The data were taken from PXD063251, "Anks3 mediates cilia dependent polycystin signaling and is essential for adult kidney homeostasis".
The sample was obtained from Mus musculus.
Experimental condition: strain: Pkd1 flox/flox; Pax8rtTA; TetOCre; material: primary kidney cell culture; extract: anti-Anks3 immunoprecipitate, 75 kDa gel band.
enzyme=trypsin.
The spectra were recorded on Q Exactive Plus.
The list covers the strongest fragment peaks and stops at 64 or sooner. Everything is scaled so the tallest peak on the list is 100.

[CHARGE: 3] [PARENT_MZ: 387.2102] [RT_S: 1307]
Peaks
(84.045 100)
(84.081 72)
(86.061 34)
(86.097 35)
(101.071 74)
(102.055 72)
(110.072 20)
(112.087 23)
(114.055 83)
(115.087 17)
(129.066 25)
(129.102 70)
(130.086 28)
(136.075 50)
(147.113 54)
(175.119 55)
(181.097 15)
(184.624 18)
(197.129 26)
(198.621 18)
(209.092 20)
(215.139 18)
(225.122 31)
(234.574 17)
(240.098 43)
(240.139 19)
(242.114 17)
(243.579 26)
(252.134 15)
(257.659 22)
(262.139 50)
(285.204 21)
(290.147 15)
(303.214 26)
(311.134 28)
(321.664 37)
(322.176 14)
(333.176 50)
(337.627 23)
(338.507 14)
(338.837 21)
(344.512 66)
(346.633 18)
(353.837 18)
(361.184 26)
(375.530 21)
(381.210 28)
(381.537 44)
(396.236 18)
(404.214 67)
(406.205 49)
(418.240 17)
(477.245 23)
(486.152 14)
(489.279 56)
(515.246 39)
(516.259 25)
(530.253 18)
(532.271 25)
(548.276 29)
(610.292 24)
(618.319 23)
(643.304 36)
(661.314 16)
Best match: NRISAEDARK
Confidence: high
Competing matches: n/a
PTMs: none | Chemical formula: C46H82N18O17 | Error: -1.5 ppm | From protein: Cyclin-dependent kinase 16 (Cdk16, Q04735) | Residues: 433-442 | Observed mass: 1158.609 Da
Peaks accounted for:
- y1, 147.11
- y2, 303.21
- y4, 489.28
- y5, 618.32
- y1-H2O, 129.10
- y1-NH3, 130.09
- y2-H2O, 285.20
- prec-H2O+++, 381.21
- prec-NH3+++, 381.54
- imm. E-H2O, 84.05
- imm. K-NH3, 84.08
- imm. L/I, 86.10
- imm. E, 102.06
- imm. R-NH3, 112.09